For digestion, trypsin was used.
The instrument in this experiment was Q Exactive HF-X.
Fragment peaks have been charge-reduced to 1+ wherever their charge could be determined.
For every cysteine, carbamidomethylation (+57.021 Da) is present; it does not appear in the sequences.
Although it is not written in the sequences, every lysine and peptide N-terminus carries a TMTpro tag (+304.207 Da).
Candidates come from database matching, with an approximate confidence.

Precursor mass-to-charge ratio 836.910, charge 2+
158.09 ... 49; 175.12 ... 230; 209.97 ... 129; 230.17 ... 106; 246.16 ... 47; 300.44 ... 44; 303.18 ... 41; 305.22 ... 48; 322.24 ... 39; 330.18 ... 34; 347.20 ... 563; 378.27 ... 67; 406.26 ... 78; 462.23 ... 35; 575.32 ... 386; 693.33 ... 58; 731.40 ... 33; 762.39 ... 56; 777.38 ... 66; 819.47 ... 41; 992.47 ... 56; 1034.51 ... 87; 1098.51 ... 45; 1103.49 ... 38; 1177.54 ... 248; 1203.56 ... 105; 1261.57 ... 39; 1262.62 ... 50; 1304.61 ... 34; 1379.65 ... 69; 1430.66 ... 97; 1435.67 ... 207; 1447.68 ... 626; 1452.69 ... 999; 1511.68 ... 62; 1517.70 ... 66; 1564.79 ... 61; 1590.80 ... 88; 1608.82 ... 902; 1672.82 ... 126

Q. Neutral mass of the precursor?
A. 1671.805 Da, which is the difference m/z − 1.00728 multiplied by 2.

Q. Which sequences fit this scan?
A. TM(+15.99)QNTSDLDTAR
Confidence: firm

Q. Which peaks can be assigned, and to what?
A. y1-NH3 = 158.09, y1 = 175.12, y2 = 246.16, whole tag = 305.22, y3-NH3 = 330.18, y3 = 347.20, a1 = 378.27, b1 = 406.26, y4 = 462.23, y5 = 575.32, b4-CH4SO = 731.40, y7 = 777.38, y9 = 992.47, b7-CH4SO = 1034.51, b7 = 1098.51, y10-NH3 = 1103.49, y11-CH4SO = 1203.56, b9-CH4SO = 1262.62, p = 1672.82

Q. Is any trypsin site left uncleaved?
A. No missed cleavages.